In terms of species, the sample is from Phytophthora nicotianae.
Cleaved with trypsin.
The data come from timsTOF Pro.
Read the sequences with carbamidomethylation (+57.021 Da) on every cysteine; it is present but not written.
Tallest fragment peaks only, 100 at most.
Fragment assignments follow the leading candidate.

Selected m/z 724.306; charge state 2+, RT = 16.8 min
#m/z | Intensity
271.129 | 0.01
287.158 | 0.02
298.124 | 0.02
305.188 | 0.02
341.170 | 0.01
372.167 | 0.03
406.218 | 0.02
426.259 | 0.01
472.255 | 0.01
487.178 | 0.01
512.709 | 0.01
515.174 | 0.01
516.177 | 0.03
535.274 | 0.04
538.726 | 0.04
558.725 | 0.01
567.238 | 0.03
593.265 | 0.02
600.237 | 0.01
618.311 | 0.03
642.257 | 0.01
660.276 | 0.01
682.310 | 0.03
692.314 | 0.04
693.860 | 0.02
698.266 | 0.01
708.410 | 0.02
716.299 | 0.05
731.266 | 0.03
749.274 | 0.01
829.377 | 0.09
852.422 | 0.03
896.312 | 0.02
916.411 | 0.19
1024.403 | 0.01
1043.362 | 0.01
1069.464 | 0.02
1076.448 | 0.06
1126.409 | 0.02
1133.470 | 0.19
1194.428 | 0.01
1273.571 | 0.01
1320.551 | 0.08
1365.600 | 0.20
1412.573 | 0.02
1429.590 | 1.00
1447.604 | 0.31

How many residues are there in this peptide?
12 amino acid residues.

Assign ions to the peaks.
* 305.188 = y3
* 535.274 = y5
* 682.310 = y6
* 829.377 = y7
* 916.411 = y8
* 1076.448 = y9
* 538.726 = y9^2+
* 1133.470 = y10
* 567.238 = y10^2+
* 660.276 = y11^2+
* 372.167 = b3
* 618.311 = y6-CH4SO
* 1069.464 = y10-CH4SO
* 558.725 = y10-NH3^2+
* 298.124 = b2-NH3
* 515.174 = b4-NH3
* 749.274 = b6-NH3
* 896.312 = b7-NH3
* 1126.409 = b9-NH3
* 1447.604 = p

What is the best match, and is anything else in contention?
QWGCSFM(ox)ETSAK
Estimated confidence: 99%
Alternative assignments: none in contention

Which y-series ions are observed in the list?
y3, y5, y6, y7, y8, y9, y10 and y11.

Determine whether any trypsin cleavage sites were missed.
No site was missed.